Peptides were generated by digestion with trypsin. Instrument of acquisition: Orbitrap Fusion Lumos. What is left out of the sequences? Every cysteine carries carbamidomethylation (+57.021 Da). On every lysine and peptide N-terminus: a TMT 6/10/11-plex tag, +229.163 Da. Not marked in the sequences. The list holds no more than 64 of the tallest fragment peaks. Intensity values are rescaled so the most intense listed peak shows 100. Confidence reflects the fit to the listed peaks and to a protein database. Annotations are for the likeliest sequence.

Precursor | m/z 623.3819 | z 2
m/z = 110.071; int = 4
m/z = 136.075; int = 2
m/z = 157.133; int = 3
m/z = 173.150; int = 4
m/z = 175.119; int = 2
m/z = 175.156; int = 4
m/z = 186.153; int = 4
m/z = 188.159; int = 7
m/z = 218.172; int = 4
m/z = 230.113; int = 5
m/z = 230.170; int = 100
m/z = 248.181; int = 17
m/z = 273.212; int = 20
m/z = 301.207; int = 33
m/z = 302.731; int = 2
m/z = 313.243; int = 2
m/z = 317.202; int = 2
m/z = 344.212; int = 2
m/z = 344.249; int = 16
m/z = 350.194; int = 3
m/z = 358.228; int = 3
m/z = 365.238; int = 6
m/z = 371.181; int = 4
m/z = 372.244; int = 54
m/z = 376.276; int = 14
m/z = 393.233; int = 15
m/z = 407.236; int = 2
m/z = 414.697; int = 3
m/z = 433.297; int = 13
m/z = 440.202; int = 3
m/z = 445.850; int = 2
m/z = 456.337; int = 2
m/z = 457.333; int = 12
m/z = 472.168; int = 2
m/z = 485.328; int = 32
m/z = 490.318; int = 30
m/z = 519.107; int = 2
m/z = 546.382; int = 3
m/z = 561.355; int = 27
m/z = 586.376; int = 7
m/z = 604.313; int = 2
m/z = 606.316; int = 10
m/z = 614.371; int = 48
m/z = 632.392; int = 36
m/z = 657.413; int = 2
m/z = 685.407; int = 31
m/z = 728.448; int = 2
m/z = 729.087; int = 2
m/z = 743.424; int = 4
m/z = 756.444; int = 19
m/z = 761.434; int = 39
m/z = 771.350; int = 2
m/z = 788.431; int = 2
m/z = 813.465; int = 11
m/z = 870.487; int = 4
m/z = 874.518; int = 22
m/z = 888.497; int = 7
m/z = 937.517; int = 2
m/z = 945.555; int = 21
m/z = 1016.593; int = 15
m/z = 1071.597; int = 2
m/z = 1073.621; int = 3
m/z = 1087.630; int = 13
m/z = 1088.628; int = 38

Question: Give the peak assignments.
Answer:
376.28,y(1)
433.30,y(2)
490.32,y(3)
561.36,y(4)
632.39,y(5)
761.43,y(6)
874.52,y(7)
945.56,y(8)
301.21,b(1)
372.24,b(2)
485.33,b(3)
614.37,b(4)
685.41,b(5)
756.44,b(6)
813.47,b(7)
870.49,b(8)
743.42,y(6)-H2O
273.21,a(1)
344.25,a(2)
457.33,a(3)
586.38,a(4)
657.41,a(5)
728.45,a(6)
230.17,cleaved tag

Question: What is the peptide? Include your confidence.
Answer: AAIEAAGGK
Match probability: 99%